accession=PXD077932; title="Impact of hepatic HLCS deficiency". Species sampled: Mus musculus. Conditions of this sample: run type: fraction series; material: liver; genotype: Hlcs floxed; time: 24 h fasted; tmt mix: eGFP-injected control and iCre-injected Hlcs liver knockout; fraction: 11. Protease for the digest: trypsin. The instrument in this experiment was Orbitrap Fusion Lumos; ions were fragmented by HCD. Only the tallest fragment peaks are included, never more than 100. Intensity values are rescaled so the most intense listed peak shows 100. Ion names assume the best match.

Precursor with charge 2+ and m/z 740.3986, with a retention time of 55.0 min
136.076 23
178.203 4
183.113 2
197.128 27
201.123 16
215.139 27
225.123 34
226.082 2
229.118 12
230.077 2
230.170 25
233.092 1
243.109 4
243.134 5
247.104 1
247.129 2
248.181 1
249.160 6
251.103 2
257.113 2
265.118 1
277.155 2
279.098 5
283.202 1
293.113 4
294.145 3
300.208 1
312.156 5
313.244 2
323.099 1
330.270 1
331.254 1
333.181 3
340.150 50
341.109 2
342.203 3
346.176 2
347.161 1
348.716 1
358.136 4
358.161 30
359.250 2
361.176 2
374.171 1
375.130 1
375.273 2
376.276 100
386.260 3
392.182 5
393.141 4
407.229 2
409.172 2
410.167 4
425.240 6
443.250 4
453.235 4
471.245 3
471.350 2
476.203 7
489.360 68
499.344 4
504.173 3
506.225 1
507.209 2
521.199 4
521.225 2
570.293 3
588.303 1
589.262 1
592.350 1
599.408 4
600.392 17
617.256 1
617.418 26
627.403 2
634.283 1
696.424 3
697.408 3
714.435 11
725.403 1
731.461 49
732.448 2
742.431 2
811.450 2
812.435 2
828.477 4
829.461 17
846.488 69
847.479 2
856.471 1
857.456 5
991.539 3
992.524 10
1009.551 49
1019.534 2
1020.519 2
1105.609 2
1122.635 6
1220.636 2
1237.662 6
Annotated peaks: 136.08 -> Y immonium; 201.12 -> LD-CO internal; 215.14 -> a2; 225.12 -> b2-H2O; 229.12 -> LD internal; 230.08 -> DN internal; 230.17 -> cleaved tag; 243.11 -> NQ internal; 243.13 -> b2; 249.16 -> LY-CO internal; 251.10 -> YD-CO internal; 277.16 -> LY internal; 279.10 -> YD internal; 340.15 -> b3-H2O; 342.20 -> LDL internal; 358.14 -> DNQ internal; 358.16 -> b3; 359.25 -> y1-NH3; 376.28 -> y1; 392.18 -> DLY internal; 393.14 -> YDN internal; 443.25 -> a4; 453.24 -> b4-H2O; 471.25 -> b4; 471.35 -> y2-H2O; 489.36 -> y2; 506.23 -> LYDN internal; 507.21 -> DLYD internal; 521.20 -> YDNQ internal; 599.41 -> y3-H2O; 600.39 -> y3-NH3; 617.42 -> y3; 714.44 -> y4-NH3; 731.46 -> y4; 828.48 -> y5-H2O; 829.46 -> y5-NH3; 846.49 -> y5; 991.54 -> y6-H2O; 992.52 -> y6-NH3; 1009.55 -> y6; 1105.61 -> y7-NH3; 1122.64 -> y7; 1220.64 -> y8-NH3; 1237.66 -> y8
Candidate: ELDLYDNQIK(+229.16)
Reliability: very high, 99%
Close rivals: none in contention
Mods: a TMT 6/10/11-plex tag on K10
Monoisotopic mass: 1478.7820 Da
Precursor error: +0.5 ppm
Intensity explained: 83%
Bonds covered: 8 of 9
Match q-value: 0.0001
Species: Mus musculus
Measured neutral mass: 1478.783 Da
Order taken from the database: E1-L2